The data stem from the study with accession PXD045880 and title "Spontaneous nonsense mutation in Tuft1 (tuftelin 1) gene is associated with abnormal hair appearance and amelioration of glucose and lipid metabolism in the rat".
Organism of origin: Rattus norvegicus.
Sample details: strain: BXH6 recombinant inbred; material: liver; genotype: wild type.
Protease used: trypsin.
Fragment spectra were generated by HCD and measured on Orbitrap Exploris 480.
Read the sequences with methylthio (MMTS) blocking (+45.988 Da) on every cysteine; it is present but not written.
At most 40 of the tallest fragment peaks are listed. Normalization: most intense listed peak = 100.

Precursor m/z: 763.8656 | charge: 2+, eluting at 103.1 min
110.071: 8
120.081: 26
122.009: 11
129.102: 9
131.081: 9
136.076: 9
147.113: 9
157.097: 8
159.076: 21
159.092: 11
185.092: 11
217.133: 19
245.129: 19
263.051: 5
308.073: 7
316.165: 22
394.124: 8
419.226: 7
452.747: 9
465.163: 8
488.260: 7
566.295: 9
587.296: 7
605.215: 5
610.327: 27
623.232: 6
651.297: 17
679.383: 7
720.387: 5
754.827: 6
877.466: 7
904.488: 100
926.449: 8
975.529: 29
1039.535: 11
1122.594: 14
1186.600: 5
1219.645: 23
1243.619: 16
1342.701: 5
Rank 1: SACPFAPQLFGSAGK - confident, 99%
PTMs: only the fixed ones | Error: +7.1 ppm | Intensity explained: 71% | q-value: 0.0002 | Observed mass: 1525.717 Da | Order not fixed by the main ion series: S1-A2, P7-Q8, G11-G14
Fragment assignments:
120.081 imm. F
129.102 y1-H2O
131.081 a2
147.113 y1
159.076 b2
217.133 int. PF-CO
245.129 int. PF
308.073 b3
316.165 int. PFA
394.124 int. CPF
419.226 y5
452.747 y9++
465.163 int. ACPF
566.295 y6
605.215 b6-H2O
610.327 y12++
623.232 b6
679.383 y7
904.488 y9
975.529 y10
1122.594 y11
1219.645 y12